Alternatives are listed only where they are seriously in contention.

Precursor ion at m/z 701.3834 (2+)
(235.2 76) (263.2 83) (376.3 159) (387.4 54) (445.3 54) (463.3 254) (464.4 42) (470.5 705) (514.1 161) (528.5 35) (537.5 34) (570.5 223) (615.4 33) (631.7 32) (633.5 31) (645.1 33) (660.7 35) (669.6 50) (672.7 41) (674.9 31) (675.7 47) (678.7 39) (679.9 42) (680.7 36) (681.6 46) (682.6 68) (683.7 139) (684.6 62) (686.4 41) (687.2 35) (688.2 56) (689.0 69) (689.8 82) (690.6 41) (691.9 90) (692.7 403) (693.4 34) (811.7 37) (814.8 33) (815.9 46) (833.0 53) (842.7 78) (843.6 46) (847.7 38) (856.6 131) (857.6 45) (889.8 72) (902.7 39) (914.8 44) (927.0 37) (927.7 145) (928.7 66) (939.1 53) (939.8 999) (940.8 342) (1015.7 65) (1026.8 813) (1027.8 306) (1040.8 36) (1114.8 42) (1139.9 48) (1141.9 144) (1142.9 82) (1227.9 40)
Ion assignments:
387.4 → y3
631.7 → y5
842.7 → y7
939.8 → y8
470.5 → y8++
1026.8 → y9
514.1 → y9++
1139.9 → y10
570.5 → y10++
263.2 → b2
376.3 → b3
463.3 → b4
902.7 → b8
1015.7 → b9
1114.8 → b10
1227.9 → b11
445.3 → b4-H2O
235.2 → a2
692.7 → precursor-H2O++
464.4 → b4 isotope
843.6 → y7 isotope
940.8 → y8 isotope
1027.8 → y9 isotope
First choice: DFISPPNMIVIR - near certain
Chemical formula: C64H104N16O17S
Theoretical neutral mass: 1400.7486 Da
Share of listed intensity explained: 69%
Backbone bonds with an ion: 9 of 11
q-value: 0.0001
Order not fixed by the main ion series: D1-F2, P6-N7

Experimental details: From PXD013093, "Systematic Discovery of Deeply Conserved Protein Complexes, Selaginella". In terms of species, the sample is from Selaginella moellendorffii. Recorded for this sample: run type: fraction series; material: green tissue; extract: native protein extract, size exclusion chromatography; fraction: SEC fraction 20. Cleaved with trypsin. Instrument used: Orbitrap Fusion Lumos. MS2 resolution: low (0.5 m/z tolerance).